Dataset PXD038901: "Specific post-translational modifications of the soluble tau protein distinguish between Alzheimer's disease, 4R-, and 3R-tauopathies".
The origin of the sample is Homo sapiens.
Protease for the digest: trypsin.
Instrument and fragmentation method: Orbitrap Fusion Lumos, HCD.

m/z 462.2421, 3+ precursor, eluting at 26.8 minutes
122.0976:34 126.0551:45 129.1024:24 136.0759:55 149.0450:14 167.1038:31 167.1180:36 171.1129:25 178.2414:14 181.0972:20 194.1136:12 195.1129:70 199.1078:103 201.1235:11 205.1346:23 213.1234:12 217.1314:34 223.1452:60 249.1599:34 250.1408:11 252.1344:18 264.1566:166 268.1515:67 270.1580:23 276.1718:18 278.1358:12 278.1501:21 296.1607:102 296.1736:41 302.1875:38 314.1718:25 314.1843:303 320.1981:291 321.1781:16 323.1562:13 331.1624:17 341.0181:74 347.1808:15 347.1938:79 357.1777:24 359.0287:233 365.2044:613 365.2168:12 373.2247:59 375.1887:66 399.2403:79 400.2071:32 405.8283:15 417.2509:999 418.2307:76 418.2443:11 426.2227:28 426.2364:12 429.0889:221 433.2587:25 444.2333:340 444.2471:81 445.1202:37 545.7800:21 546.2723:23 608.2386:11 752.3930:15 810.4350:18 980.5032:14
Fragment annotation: 752.39 y(6), 980.50 y(8) +DI, 129.10 y(1)-H2O, 545.78 y(9)-H2O^2+, 546.27 y(9)-NH3^2+, 249.16 a(2), 136.08 imm(Y)
Interpretation: YLQDIENAYKK
Estimated confidence: 35%